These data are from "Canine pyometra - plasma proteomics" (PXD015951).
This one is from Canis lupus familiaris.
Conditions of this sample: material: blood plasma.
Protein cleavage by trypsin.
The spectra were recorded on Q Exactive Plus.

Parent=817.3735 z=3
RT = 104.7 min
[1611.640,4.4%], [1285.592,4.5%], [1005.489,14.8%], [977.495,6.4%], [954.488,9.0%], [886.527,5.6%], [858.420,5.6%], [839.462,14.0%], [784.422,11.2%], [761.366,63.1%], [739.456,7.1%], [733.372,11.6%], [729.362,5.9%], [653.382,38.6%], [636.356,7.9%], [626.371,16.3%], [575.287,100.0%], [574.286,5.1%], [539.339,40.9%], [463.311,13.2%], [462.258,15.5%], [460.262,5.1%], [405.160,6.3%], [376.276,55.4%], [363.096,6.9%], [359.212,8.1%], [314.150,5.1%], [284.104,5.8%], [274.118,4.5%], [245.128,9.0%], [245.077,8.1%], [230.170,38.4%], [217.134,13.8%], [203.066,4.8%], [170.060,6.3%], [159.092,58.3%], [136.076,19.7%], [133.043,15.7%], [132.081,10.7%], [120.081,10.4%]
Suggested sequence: [+229.1629]-ETDWPFC[+57.0215]SDEDWNYK[+229.1629] (99%)
Mods: a TMT 6/10/11-plex tag on the N-terminus, carbamidomethylation on C7 and a TMT 6/10/11-plex tag on K15 | Molecular formula: C105[13C]8H154N22[15N]2O35S | Mass error: +2.0 ppm | Matched intensity: 84% | Backbone bonds with an ion: 12 of 14 | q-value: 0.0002 | From protein: Fibrinogen alpha chain (FGA, A0A8I3NBI4) | Protein positions: 49-63 | Organism: Canis lupus | Observed mass: 2449.099 Da
Peak assignments:
120.081 imm(F)
133.043 imm(C(cam))
136.076 imm(Y)
159.092 imm(W)
203.066 int. SD
217.134 int. PF-CO
230.170 cleaved tag
245.077 int. DE
245.128 int. PF
359.212 b_1+
363.096 int. C[+57.0215]SD
376.276 y_1+
405.160 int. PFC[+57.0215]
460.262 b_2+
539.339 y_2+
575.287 b_3+
636.356 y_3-NH3+
653.382 y_3+
733.372 a_4+
761.366 b_4+
839.462 y_4+
858.420 b_5+
954.488 y_5+
977.495 a_6+
1005.489 b_6+
1285.592 y_8+
1611.640 b_11+